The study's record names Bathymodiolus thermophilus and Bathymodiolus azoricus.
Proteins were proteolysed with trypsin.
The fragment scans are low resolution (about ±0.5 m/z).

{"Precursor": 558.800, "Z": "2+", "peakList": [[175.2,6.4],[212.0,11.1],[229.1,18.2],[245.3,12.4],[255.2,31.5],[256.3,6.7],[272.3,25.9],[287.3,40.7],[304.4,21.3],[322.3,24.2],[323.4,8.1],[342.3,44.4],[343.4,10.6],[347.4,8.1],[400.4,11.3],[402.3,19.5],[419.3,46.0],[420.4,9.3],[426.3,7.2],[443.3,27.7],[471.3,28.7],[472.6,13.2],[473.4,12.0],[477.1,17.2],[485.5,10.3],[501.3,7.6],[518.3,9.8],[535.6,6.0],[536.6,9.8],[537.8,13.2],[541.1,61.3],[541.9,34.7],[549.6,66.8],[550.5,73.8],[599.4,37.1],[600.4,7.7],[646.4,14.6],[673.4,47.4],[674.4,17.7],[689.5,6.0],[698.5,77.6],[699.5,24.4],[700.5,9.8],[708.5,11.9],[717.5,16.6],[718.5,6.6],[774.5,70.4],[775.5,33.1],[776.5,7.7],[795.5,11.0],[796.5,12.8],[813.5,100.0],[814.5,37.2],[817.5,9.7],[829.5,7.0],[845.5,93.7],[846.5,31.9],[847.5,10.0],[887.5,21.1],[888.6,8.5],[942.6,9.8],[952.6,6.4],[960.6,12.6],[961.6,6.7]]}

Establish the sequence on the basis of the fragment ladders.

From precursor m/z 558.800 and charge 2+, the neutral mass comes to 1115.585 Da.

The y ions, taken from the C-terminus, build up from water plus a proton (19.018):
y1 175.2: +156.2 = R
y2 272.3: +97.1 = P
y3 400.4: +128.1 = K/Q
y4 471.3: +70.9 = A
y5 599.4: +128.1 = K/Q
y6 698.5: +99.1 = V
y7 813.5: +115.0 = D
Delta mass, final y ion to intact peptide (MH+): 303.1 = perhaps F + R, or M(+15.99) + R (order unknown)

b series | from N-terminus | start H+ (1.007):
b2 304.4: +303.4 = perhaps F + R, or M(+15.99) + R (order unknown)
b3 419.3: +114.9 = D
b4 518.3: +99.0 = V
b5 646.4: +128.1 = K/Q
b6 717.5: +71.1 = A
b7 845.5: +128.0 = K/Q
b8 942.6: +97.1 = P
Remaining mass between the last b ion and MH+ - H2O: 156.0 = R

Result: [303.4]DV(K/Q)A(K/Q)PR, incomplete where a mass is shown.

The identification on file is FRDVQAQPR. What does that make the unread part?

303.4 Da is FR, whose residues add up to 303.170.
Calculated mass 1115.584 Da; observed 1115.585 Da.

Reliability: almost certain, 99%
Fragment ions: {"y1": 175.2, "y2-NH3": 255.2, "y2": 272.3, "b2-NH3": 287.3, "b2": 304.4, "y3": 400.4, "b3-NH3": 402.3, "b3": 419.3, "b3 iso1": 420.4, "y4": 471.3, "y8^2": 485.5, "b4-NH3": 501.3, "b4": 518.3, "precursor-H2O^2": 549.6, "y5": 599.4, "y5 iso1": 600.4, "b5": 646.4, "a6": 689.5, "y6": 698.5, "b6": 717.5, "b6 iso1": 718.5, "y7-H2O": 795.5, "y7-NH3": 796.5, "y7": 813.5, "y7 iso1": 814.5, "a7": 817.5, "b7": 845.5, "b7 iso1": 846.5, "b8": 942.6, "y8-NH3": 952.6}